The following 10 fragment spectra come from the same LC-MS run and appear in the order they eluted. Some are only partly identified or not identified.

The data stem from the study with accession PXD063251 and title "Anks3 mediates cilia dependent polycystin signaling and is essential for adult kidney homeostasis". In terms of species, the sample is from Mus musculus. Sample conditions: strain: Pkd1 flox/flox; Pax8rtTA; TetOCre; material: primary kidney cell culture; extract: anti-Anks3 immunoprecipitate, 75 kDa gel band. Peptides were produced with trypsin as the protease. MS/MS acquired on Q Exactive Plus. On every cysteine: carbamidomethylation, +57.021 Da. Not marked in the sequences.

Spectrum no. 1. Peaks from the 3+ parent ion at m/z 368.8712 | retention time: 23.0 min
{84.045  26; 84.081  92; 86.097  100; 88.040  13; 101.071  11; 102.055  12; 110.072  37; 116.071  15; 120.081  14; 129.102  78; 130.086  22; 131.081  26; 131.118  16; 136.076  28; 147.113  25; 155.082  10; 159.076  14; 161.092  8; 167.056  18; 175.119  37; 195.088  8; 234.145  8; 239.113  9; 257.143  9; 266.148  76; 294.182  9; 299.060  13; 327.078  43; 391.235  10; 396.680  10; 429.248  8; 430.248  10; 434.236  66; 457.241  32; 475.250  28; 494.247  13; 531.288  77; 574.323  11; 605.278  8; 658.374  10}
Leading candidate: KTSGTVPGTTR (very likely, 90%)
Intensity explained: 40%
Matched peaks:
84.08  imm(K-NH3)
175.12  y1
257.14  y5-H2O++
266.15  y5++
434.24  y4
457.24  b5-H2O
475.25  b5
531.29  y5
574.32  b6

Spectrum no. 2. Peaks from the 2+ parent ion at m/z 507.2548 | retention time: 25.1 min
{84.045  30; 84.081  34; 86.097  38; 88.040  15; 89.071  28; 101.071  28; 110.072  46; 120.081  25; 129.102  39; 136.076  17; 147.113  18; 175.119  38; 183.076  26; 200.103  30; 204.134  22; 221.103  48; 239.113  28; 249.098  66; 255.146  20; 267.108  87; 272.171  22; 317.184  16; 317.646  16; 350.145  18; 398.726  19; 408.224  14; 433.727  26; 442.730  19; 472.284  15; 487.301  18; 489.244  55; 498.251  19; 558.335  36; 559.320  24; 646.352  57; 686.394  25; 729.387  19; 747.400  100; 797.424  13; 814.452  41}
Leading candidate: EHTSSSLPR (near certain, 99%)
Intensity explained: 54%
Matched peaks:
84.05  imm(E-H2O)
86.10  imm(L/I)
110.07  imm(H)
175.12  y1
239.11  a2
249.10  b2-H2O
255.15  y2-NH3
267.11  b2
272.17  y2
350.15  b3-H2O
433.73  y8-H2O++
442.73  y8++
472.28  y4
498.25  parent-H2O++
559.32  y5
646.35  y6
729.39  y7-H2O
747.40  y7

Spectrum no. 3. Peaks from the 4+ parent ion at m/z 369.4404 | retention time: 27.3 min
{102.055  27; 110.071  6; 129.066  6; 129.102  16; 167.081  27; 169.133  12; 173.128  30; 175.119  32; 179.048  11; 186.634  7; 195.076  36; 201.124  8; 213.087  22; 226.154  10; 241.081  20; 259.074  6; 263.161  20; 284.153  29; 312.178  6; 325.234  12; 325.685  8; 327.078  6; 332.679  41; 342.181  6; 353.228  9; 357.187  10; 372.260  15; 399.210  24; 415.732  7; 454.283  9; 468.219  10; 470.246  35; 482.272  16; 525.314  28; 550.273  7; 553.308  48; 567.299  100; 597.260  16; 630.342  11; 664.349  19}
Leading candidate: EEAERPVPPASHR (near certain, 99%)
Intensity explained: 52%
Matched peaks:
102.06  a1
110.07  imm(H)
175.12  y1
241.08  b2-H2O
284.15  y5++
312.18  y2
332.68  y6++
353.23  RPV internal
357.19  AER internal
399.21  y3
470.25  y4
482.27  ERPV internal
550.27  y5-NH3
567.30  y5
597.26  b5-H2O
664.35  y6

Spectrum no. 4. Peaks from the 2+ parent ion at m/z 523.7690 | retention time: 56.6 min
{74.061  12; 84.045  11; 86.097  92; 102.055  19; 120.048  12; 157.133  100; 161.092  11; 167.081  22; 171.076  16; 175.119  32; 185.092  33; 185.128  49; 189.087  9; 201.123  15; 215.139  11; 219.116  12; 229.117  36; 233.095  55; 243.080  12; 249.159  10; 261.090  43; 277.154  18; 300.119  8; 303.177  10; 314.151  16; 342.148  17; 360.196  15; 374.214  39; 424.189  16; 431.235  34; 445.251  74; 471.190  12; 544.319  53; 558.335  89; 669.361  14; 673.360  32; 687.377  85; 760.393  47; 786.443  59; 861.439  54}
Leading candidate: EMVELAAQR (near certain, 99%)
Intensity explained: 55%
Matched peaks:
84.05  imm(E-H2O)
86.10  imm(L/I)
102.06  a1
175.12  y1
201.12  VE-CO internal
229.12  VE internal
233.10  a2
243.08  b2-H2O
261.09  b2
303.18  y2
342.15  b3-H2O
374.21  y3
445.25  y4
471.19  b4-H2O
558.34  y5
669.36  y6-H2O
687.38  y6
786.44  y7
Probably mixed in: ALTSELANAR (2+, m/z 523.29): b2 185.13, y3 360.20, y4 431.24, y5 544.32, y6 673.36, y7 760.39, y8 861.44

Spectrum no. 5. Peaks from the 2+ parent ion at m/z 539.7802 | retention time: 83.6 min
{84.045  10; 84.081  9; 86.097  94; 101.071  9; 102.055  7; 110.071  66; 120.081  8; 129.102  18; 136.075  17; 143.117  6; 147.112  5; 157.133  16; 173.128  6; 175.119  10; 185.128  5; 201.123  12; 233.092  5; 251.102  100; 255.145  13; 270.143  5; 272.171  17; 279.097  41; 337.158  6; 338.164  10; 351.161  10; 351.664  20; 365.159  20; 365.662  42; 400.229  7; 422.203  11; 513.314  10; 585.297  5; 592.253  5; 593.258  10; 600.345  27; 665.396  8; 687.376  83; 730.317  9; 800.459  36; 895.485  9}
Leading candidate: DYLSSLQPR (near certain, 99%)
Intensity explained: 61%
Matched peaks:
84.05  imm(Q-NH3)
86.10  imm(L/I)
101.07  imm(Q)
136.08  imm(Y)
173.13  LS-CO internal
175.12  y1
201.12  LS internal
251.10  a2
255.15  y2-NH3
272.17  y2
279.10  b2
400.23  y3
513.31  y4
600.35  y5
687.38  y6
800.46  y7

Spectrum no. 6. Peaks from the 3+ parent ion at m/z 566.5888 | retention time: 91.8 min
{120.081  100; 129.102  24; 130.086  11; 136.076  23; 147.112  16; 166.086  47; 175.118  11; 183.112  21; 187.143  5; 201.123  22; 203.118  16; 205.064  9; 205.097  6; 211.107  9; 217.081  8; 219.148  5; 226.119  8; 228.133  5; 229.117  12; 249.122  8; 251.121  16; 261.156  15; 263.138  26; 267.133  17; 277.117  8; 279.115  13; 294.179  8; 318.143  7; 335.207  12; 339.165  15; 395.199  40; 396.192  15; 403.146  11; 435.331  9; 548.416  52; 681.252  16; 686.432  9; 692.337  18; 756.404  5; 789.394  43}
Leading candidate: FMADTDLDPGCTLNK (very likely, 90%)
Intensity explained: 45%
Matched peaks:
120.08  imm(F)
129.10  y1-H2O
130.09  y1-NH3
147.11  y1
251.12  a2
261.16  y2
279.12  b2
395.20  y7++
403.15  ADTD internal
681.25  b6
692.34  y6
789.39  y7

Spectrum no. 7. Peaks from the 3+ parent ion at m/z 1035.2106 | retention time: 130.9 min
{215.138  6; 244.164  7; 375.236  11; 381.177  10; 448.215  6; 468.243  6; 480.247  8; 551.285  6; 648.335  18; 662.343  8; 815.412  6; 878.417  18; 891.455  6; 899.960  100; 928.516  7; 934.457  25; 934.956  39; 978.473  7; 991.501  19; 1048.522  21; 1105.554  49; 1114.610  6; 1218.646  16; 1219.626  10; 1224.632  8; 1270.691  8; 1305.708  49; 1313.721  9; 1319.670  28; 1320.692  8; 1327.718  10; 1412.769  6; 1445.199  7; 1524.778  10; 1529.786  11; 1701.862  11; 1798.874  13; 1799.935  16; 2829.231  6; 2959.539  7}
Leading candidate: ITLSDKPPPQVEPPGEVTLGGLSETADSLR (very likely, 90%)
Intensity explained: 61%
Matched peaks:
215.14  b2
375.24  y3
381.18  EPPG internal
480.25  PPGEV internal
551.29  PPQVE internal
648.34  PPPQVE internal
662.34  y6
878.42  y8
891.46  y18-NH3++
899.96  y18++
991.50  y9
1048.52  y10
1105.55  y11
1305.71  b12
1319.67  y13
1529.79  y15-H2O
1701.86  y17

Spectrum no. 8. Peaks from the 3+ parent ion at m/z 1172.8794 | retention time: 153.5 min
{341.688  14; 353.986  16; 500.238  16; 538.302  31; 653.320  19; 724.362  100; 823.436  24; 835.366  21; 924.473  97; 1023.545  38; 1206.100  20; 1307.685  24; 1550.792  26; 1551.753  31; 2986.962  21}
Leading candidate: TDEDAVLM[+15.9949]DGLTESDTASVNENGLVTVADYISR (very likely, 90%)
Intensity explained: 72%
Matched peaks:
538.30  y4
653.32  y5
724.36  y6
823.44  y7
924.47  y8
1023.55  y9
1307.69  y12
1550.79  y14

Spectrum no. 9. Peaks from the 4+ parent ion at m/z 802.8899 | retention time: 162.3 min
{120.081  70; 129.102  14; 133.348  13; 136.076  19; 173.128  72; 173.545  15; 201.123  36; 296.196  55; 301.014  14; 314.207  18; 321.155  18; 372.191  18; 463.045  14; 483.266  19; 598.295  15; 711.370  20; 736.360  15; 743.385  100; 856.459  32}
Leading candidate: VTLVAEENPFSMGMLLSEECFILDHGAAK (toss-up, 60%)
Matched peaks:
120.08  imm(F)
129.10  y1-H2O
173.13  a2
201.12  b2
296.20  b3-H2O
314.21  b3
483.27  y5
598.30  y6
711.37  y7

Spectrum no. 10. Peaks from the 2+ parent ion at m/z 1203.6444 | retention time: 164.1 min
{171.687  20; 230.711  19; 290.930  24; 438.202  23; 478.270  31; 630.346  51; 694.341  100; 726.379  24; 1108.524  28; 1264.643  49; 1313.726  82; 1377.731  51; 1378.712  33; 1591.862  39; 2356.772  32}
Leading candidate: IANSSLGTATIITENLISEALM[+15.9949]K (toss-up, 60%)
Matched peaks:
478.27  y4
630.35  y6-CH4SO
694.34  y6
726.38  b8-H2O
1264.64  y11
1313.73  y12-CH4SO
1377.73  y12
1591.86  y14